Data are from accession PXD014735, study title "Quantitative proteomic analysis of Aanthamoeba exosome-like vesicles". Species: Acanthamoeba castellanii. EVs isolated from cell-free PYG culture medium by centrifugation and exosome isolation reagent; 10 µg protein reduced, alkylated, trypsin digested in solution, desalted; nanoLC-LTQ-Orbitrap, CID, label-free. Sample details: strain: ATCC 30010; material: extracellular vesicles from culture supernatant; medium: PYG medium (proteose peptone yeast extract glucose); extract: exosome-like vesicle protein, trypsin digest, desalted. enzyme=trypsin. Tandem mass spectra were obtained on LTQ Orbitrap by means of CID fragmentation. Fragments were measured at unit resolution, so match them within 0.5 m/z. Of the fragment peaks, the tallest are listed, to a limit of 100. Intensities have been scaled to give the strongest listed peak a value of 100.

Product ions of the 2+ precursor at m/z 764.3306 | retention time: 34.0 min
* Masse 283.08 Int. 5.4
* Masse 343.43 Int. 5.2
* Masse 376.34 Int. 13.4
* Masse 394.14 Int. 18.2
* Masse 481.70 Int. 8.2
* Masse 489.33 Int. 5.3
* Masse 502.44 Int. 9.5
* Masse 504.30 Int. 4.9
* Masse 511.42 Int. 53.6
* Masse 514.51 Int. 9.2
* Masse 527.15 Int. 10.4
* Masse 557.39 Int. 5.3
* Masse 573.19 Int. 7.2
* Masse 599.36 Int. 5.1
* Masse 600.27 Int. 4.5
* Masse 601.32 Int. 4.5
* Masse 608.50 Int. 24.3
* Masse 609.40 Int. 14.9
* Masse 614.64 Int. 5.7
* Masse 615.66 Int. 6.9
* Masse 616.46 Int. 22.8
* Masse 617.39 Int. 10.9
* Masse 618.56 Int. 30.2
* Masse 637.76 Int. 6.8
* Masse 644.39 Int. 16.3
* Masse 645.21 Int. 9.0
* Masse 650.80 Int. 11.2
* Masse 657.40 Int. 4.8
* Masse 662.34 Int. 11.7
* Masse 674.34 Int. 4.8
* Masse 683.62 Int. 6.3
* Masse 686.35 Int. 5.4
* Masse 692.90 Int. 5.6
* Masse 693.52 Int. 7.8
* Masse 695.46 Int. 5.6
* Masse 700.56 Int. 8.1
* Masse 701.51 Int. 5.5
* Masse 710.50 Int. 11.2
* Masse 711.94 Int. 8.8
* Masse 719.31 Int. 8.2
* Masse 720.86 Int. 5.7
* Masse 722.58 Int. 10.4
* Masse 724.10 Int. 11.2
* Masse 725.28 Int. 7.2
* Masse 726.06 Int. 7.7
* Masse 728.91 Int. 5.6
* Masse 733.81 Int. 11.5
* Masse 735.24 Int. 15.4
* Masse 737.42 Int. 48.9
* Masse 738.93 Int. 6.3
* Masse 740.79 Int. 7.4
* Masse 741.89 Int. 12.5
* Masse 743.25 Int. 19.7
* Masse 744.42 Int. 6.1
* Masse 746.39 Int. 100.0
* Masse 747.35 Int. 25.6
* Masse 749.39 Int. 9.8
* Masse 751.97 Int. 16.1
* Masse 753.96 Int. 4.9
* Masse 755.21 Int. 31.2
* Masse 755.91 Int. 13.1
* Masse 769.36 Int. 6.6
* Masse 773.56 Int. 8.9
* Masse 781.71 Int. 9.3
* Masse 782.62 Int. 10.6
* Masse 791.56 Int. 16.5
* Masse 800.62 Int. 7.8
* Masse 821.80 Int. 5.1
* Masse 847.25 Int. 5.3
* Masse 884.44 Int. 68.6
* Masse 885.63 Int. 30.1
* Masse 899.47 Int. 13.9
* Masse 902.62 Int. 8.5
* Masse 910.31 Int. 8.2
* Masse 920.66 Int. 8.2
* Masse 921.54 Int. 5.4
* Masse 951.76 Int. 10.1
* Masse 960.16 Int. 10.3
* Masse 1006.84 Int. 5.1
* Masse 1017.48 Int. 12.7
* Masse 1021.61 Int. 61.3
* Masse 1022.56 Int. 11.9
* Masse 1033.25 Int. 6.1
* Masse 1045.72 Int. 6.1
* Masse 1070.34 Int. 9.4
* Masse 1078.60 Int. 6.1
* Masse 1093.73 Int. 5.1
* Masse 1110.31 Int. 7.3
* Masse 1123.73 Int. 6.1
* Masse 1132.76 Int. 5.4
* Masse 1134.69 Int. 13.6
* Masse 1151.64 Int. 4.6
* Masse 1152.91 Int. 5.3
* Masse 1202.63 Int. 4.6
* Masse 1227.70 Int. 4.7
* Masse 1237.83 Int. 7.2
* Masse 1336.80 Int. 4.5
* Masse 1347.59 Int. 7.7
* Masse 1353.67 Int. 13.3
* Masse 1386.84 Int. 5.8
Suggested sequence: YETLHFEAC(cam)SDR (confidence 99%)
Elemental formula: C65H94N18O23S
Monoisotopic mass: 1526.6460 Da
Share of listed intensity explained: 43%
Bonds covered: 8 of 11
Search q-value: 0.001
From protein: Zinc finger protein (ACA1_066080, L8GXW3)
Organism: Acanthamoeba castellanii
Neutral mass: 1526.647 Da
What each peak is:
376.34  b3-H2O
394.14  b3
489.33  b4-H2O
511.42  y8 2+
608.50  y5
616.46  a5
618.56  y10 2+
644.39  b5
645.21  b5 iso1
719.31  y6-H2O
737.42  y6
755.21  p-H2O 2+
773.56  b6-H2O
791.56  b6
884.44  y7
885.63  y7 iso1
902.62  b7-H2O
920.66  b7
921.54  b7 iso1
1021.61  y8
1022.56  y8 iso1
1134.69  y9
1151.64  b9
1347.59  y11-NH3
1353.67  b11